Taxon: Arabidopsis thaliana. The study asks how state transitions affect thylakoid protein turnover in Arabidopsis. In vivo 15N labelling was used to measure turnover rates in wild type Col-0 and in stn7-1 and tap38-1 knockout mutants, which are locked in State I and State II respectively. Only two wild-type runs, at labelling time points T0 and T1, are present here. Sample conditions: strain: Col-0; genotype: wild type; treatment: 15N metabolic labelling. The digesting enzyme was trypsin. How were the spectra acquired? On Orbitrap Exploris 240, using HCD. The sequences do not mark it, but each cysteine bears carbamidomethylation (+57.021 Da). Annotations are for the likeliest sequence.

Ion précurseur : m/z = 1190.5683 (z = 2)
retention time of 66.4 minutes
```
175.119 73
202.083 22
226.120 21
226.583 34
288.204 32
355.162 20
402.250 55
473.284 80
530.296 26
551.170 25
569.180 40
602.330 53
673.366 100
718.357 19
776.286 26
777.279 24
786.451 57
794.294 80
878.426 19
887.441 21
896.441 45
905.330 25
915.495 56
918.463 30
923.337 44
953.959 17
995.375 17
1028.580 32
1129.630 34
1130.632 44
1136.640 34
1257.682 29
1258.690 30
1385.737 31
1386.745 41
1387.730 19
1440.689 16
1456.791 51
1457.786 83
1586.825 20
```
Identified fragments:
- 718.357: y7
- 918.463: y9
Leading candidate: SFLSTGLFSSSSSSSSIGGAAWEK
How sure: 60%
Alternatives: QFWTRTETMYVFCDLNIR, 10%; something unlisted, 30%
Another sequence also explains some of the peaks.